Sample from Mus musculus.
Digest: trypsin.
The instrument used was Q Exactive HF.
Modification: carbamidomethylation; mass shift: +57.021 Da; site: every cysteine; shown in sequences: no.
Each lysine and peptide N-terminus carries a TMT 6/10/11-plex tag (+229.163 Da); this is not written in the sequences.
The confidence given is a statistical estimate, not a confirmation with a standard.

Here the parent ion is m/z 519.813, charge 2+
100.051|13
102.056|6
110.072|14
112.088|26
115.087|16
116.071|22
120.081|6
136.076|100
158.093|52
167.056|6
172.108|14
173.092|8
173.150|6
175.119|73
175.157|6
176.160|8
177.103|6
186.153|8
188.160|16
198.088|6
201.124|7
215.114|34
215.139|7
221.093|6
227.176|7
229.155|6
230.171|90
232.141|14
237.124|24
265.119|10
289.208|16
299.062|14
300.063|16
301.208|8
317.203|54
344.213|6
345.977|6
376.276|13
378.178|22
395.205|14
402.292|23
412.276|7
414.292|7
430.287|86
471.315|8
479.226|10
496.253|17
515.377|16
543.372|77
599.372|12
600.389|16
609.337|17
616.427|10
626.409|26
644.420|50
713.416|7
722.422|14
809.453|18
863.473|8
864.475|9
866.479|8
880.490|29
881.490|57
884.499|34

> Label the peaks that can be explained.
y1 = 175.12, y2 = 232.14, y3 = 395.21, y4 = 496.25, y5 = 609.34, y6 = 722.42, b1 = 317.20, b2 = 430.29, b3 = 543.37, b4 = 644.42, y1-NH3 = 158.09, y2-NH3 = 215.11, y3-NH3 = 378.18, y4-NH3 = 479.23, b2-H2O = 412.28, b4-H2O = 626.41, a1 = 289.21, a2 = 402.29, a3 = 515.38, a4 = 616.43, int. LT = 215.14, int. YG = 221.09, int. LL = 227.18, int. TY-CO = 237.12, int. TY = 265.12, immonium R-NH3 = 112.09, immonium Y = 136.08, cleaved tag = 230.17

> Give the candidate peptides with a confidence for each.
SLLTYGR - 99%